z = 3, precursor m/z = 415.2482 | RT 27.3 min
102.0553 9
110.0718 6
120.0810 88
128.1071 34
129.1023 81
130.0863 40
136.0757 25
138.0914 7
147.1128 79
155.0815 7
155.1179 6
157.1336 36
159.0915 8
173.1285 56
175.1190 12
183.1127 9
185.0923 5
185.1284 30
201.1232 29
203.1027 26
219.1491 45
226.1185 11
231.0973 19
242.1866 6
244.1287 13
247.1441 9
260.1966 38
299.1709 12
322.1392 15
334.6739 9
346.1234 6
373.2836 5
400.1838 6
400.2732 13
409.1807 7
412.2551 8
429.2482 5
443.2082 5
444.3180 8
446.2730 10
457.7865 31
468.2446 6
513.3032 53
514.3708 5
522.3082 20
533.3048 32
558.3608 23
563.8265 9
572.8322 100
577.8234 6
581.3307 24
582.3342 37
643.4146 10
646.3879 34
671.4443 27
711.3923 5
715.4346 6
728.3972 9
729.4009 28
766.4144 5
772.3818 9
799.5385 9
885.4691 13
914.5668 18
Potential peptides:
1. VTEDKINALIK, probability 99%
Modified residues: none
Calculated mass: 1242.7184 Da
Mass error: +3.5 ppm
Matched intensity: 60%
Bond coverage: 10 of 10
Organism: Homo sapiens
Peak annotations:
102.0553 → imm E
129.1023 → y1-H2O
130.0863 → y1-NH3
147.1128 → y1
157.1336 → internal AL-CO
173.1285 → a2
183.1127 → b2-H2O
185.1284 → internal AL
201.1232 → b2
203.1027 → internal TE-CO
231.0973 → internal TE
242.1866 → y2-H2O
244.1287 → internal DK
260.1966 → y2
299.1709 → internal INA
346.1234 → internal TED
373.2836 → y3
400.2732 → y7²⁺
412.2551 → internal INAL
444.3180 → y4
457.7865 → y8²⁺
513.3032 → y9-H2O²⁺
522.3082 → y9²⁺
558.3608 → y5
563.8265 → y10-H2O²⁺
572.8322 → y10²⁺
671.4443 → y6
799.5385 → y7
914.5668 → y8

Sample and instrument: Biological source: Homo sapiens. Sample details: strain: HUVEC; material: endothelial cell lysate immunoprecipitate; treatment: VEGF; time: 60 min; method: nanoLC-MS/MS Q Exactive, label-free DDA. Frag. method: HCD.